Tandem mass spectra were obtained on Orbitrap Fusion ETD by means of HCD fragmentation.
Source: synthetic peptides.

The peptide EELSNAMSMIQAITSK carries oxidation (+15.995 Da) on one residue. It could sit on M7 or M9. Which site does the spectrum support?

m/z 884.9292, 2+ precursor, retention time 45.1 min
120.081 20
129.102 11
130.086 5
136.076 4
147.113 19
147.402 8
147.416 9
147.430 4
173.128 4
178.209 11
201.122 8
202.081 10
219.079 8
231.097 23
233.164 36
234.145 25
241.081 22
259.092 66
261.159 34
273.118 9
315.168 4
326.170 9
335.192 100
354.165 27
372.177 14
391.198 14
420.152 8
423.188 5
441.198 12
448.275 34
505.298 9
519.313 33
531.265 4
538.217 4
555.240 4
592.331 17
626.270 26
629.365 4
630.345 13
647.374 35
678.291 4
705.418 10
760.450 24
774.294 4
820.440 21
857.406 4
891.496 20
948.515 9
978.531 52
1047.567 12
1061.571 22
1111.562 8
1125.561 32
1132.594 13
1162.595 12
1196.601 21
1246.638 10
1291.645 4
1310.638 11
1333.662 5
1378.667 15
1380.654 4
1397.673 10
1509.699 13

There is a fit between y8+ at 891.496 and y9+ at 978.531 and M7, and none between y8+ at 891.496 and y9+ at 978.531 and M9. M7 carries the modification: EELSNAM[Oxidation]SMIQAITSK.

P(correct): 0.99
Peak annotations:
y1-H2O+: 129.102
y1-NH3+: 130.086
y1+: 147.113
internal LS-CO: 173.128
internal LS: 201.122
internal SN: 202.081
internal AM[Oxidation]: 219.079
a2+: 231.097
y2+: 234.145
b2-H2O+: 241.081
b2+: 259.092
internal SNA: 273.118
internal LSN: 315.168
y3+: 335.192
b3-H2O+: 354.165
b3+: 372.177
internal SNAM[Oxidation]: 420.152
b4-H2O+: 441.198
y4+: 448.275
y5+: 519.313
b5-H2O+: 555.240
y6-H2O+: 629.365
y6-NH3+: 630.345
y6+: 647.374
y7+: 760.450
b7-NH3+: 774.294
y8+: 891.496
y9+: 978.531
y10-CH4SO+: 1061.571
y10+: 1125.561
y11-CH4SO+: 1132.594
y11+: 1196.601
y12-CH4SO+: 1246.638
y12+: 1310.638
y13-CH4SO+: 1333.662
y13-NH3+: 1380.654
y13+: 1397.673
Probable co-eluting peptide: FLMSEDNIDLSGLSTK, 2+, precursor 885.43. Ions: b2+ 261.159, y5+ 505.298, y6+ 592.331, y7+ 705.418, y8+ 820.440, y10+ 1047.567, y11+ 1162.595, y12+ 1291.645, y13+ 1378.667, y14+ 1509.699